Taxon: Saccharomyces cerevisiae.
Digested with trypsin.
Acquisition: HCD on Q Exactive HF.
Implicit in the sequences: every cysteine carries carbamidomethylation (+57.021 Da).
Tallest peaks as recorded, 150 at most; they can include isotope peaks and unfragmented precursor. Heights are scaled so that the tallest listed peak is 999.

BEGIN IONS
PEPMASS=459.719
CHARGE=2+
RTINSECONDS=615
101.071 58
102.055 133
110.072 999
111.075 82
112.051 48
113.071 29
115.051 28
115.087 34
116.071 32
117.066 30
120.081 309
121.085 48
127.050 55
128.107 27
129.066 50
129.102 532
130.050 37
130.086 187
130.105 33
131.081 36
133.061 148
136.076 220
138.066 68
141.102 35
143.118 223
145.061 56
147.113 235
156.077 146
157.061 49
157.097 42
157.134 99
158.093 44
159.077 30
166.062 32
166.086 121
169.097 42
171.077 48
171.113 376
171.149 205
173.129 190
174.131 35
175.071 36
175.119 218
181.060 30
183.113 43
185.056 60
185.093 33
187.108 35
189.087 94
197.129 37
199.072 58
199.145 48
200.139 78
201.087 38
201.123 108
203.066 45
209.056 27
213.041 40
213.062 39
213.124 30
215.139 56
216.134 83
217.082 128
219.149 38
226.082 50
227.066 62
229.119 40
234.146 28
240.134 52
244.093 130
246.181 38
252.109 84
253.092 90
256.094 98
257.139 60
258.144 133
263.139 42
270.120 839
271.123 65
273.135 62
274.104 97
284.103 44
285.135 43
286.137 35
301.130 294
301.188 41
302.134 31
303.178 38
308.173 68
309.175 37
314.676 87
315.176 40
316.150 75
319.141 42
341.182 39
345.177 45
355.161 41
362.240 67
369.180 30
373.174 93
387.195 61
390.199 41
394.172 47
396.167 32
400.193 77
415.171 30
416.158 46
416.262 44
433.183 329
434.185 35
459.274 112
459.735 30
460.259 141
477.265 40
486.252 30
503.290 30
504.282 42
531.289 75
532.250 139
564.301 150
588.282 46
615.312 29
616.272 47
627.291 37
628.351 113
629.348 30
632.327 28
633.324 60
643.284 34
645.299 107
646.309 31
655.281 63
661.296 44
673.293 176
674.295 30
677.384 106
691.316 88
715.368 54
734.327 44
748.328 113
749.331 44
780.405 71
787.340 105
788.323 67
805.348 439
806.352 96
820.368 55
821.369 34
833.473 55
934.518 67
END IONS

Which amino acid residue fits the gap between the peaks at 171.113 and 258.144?
Peak-to-peak difference 87.031; matches serine (S), residue mass 87.032.

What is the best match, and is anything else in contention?
IGSEVYHN, probability 99%

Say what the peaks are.
  133.061 y1
  270.120 y2
  433.183 y3
  532.250 y4
  661.296 y5
  748.328 y6
  805.348 y7
  171.113 b2
  258.144 b3
  486.252 b5
  115.051 y1-H2O
  252.109 y2-H2O
  253.092 y2-NH3
  415.171 y3-H2O
  416.158 y3-NH3
  643.284 y5-H2O
  787.340 y7-H2O
  788.323 y7-NH3
  394.172 y7-H2O++
  240.134 b3-H2O
  369.180 b4-H2O
  143.118 a2
  256.094 int. GSE-H2O
  274.104 int. GSE
  316.150 int. SEV
  373.174 int. GSEV
  102.055 imm E
  110.072 imm H
  136.076 imm Y
  111.075 imm H isotope
  271.123 y2 isotope
  434.185 y3 isotope
  749.331 y6 isotope
  806.352 y7 isotope